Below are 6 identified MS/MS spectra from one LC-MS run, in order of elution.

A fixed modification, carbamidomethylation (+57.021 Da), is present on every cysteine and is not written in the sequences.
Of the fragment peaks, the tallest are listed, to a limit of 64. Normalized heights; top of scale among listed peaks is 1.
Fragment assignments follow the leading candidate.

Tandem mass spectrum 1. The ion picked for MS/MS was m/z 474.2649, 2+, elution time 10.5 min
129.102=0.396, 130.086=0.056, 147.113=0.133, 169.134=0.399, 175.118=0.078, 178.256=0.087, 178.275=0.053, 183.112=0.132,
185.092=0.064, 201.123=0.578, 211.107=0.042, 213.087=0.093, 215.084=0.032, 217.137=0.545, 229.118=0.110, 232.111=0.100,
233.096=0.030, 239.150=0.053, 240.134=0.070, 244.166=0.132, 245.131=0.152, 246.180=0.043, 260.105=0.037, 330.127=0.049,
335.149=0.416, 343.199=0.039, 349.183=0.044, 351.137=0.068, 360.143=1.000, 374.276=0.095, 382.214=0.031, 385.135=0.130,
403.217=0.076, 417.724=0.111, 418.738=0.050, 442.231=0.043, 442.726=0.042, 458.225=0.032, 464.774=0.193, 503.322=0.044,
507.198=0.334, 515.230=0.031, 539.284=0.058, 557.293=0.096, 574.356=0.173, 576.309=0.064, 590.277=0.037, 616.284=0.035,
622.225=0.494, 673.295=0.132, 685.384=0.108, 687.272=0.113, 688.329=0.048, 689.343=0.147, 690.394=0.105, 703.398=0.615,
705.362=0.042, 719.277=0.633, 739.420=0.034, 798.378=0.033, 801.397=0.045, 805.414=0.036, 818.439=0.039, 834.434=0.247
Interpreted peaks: y1 +K (147.113), y2 +V (246.180), y3 +K (374.276), y4 +E (503.322), y5 +A (574.356), y6 +E (703.398), y7 +M (834.434), y7²⁺ (417.724), b2 +LM (245.131), y1-H2O (129.102), y1-NH3 (130.086), y6-H2O (685.384), y6-H2O²⁺ (343.199), a2 (217.137), int. EAE (330.127), int. EAEK (458.225)
Proposed sequence: LMEAEKVK
How sure: 99%
Error: -0.5 ppm | Measured neutral mass: 946.515 Da

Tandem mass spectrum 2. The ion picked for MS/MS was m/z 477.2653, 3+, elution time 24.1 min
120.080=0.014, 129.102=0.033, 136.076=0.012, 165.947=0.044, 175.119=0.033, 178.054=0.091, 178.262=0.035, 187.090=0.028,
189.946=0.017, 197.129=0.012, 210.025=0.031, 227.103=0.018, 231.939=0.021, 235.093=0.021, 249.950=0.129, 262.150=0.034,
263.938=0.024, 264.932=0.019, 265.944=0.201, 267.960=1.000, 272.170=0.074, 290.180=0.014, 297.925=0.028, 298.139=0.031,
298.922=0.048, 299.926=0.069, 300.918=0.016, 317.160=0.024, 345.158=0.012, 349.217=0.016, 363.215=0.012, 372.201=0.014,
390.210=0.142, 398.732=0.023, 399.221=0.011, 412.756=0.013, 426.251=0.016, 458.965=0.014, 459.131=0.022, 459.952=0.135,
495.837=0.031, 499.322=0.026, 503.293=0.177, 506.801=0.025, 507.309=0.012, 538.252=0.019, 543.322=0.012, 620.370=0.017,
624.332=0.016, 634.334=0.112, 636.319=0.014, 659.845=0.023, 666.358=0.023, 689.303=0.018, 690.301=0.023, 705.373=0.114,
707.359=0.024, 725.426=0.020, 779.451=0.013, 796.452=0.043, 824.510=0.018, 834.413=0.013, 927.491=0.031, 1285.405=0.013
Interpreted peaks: y1 +R (175.119), y2 +S (262.150), y3 +Q (390.210), y4 +L (503.293), y5 +M (634.334), y6 +A (705.373), y7 +E (834.413), b2²⁺ +KK (129.102), b4 +IE (499.322), b6 +PE (725.426), b6²⁺ (363.215), b7 +A (796.452), b7²⁺ (398.732), b8 +M (927.491), y3-H2O (372.201), b5-NH3²⁺ (290.180), int. PEA (298.139)
Proposed sequence: KKIEPEAMLQSR
How sure: 99%
Error: -1.3 ppm | Measured neutral mass: 1428.774 Da

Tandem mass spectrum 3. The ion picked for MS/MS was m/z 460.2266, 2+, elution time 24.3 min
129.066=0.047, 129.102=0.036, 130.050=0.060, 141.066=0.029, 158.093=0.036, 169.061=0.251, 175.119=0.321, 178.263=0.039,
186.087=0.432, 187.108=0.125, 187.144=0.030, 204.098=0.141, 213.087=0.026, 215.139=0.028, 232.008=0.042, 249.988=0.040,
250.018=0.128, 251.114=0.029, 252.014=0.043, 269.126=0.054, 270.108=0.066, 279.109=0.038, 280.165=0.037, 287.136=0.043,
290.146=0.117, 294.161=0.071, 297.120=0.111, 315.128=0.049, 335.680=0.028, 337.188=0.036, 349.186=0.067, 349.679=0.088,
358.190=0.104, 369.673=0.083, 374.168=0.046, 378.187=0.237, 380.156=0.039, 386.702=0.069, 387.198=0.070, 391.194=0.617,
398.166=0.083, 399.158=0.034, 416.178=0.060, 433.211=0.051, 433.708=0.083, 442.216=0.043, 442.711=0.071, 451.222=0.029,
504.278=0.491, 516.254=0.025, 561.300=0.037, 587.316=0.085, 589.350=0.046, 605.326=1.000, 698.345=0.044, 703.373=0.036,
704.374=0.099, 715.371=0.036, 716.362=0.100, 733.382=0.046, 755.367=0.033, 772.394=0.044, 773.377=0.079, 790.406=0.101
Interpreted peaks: y1 +R (175.119), y2 +D (290.146), y3 +T (391.194), y4 +L (504.278), y5 +T (605.326), y6 +Q (733.382), y7 +G (790.406), b1 +[Acetyl]-S (130.050), b3 +GQ (315.128), b4 +T (416.178), y1-NH3 (158.093), y3-NH3 (374.168), y5-H2O (587.316), y5-H2O²⁺ (294.161), y6-H2O (715.371), y6-NH3 (716.362), y6-H2O²⁺ (358.190), y7-H2O (772.394), y7-NH3 (773.377), y7-H2O²⁺ (386.702), y7-NH3²⁺ (387.198), b2-H2O (169.061), b3-H2O (297.120), b4-H2O (398.166), a3 (287.136), p-H2O²⁺ (451.222), int. GQ (186.087), int. TL-CO (187.144), int. TL (215.139)
Proposed sequence: [Acetyl]-SGQTLTDR
How sure: 99%
Error: -2.2 ppm | Measured neutral mass: 918.439 Da

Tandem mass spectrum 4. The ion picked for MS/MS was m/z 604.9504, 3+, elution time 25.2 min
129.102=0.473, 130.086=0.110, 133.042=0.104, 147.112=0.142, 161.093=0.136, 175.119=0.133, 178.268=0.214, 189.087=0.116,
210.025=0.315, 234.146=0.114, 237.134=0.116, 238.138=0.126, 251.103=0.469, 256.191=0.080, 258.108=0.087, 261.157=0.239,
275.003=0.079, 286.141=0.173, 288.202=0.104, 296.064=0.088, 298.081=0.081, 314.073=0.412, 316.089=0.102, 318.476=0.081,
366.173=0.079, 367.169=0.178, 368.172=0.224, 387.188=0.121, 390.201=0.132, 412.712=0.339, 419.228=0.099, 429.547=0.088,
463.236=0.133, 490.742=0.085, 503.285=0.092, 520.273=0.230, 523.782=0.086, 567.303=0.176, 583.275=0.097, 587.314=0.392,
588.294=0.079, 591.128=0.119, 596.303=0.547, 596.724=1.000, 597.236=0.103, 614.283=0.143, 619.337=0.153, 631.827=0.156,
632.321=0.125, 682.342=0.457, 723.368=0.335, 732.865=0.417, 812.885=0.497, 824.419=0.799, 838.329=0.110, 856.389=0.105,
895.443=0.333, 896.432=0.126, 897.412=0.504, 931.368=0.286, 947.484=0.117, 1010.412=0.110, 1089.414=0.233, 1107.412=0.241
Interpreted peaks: y1 +R (175.119), y2 +L (288.202), y9²⁺ (523.782), y10²⁺ +S (567.303), y11²⁺ +E (631.827), y12²⁺ +T (682.342), y13²⁺ +T (732.865), y14²⁺ +C (812.885), y15²⁺ +S (856.389), b2 +TS (189.087), a2 (161.093), immonium C(cam) (133.042)
Proposed sequence: TSCTTESTGLDRSELR
How sure: 99%
Error: -1.4 ppm | Measured neutral mass: 1811.829 Da

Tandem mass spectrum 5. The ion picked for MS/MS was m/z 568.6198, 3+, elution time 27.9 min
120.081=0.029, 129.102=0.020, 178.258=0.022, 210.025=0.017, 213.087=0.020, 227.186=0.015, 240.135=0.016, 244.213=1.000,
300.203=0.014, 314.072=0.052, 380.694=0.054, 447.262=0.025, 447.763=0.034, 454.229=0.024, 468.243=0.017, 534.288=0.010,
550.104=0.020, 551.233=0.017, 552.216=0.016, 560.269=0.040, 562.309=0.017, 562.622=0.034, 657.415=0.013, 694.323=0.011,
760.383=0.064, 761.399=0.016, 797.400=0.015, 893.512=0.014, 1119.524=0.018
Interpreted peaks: y5 (534.288), y7 +PE (760.383), y7²⁺ (380.694), y8²⁺ +F (454.229), y10 +PD (1119.524), y10²⁺ (560.269), b7 (797.400), y1-H2O (129.102), b2-H2O (240.135), b4-H2O (468.243), p-H2O³⁺ (562.622), immonium F (120.081)
Proposed sequence: EKEVVPDFPEDKGSK
How sure: 90%
Error: -2.2 ppm | Measured neutral mass: 1702.838 Da

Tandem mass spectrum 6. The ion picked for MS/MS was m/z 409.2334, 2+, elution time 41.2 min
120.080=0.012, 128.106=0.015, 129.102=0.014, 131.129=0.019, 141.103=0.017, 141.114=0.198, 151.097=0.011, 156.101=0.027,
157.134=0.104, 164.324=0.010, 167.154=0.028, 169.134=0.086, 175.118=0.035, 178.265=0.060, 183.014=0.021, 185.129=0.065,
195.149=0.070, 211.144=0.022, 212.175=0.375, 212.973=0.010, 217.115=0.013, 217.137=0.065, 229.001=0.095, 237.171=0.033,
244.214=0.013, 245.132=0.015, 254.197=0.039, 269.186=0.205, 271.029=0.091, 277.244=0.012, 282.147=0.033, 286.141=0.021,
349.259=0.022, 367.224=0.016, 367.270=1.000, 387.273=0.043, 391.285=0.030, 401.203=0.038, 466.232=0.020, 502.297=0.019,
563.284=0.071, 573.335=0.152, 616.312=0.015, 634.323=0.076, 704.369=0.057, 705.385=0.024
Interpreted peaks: y1 +R (175.118), y3 +VL (387.273), y4 +D (502.297), y5 +A (573.335), y6 +M (704.369), b2 +LM (245.132), a2 (217.137)
Proposed sequence: LMADVLR
How sure: 90%
Error: -0.6 ppm | Measured neutral mass: 816.452 Da

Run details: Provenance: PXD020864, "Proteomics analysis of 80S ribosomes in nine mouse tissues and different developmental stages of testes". Species of origin: Mus musculus. 80S monosomes isolated; proteins extracted in urea buffer, trypsin digested, desalted on tC18 Sep-Pak; nanoLC (Easy-nLC 1200, PepMap C18 trap and 25 cm analytical column) coupled to Orbitrap Fusion Lumos. Recorded for this sample: material: brain; time: adult; extract: 80S ribosome (monosome) proteins. Proteins were proteolysed with trypsin. Fragmentation by HCD; spectra measured on Orbitrap Fusion Lumos.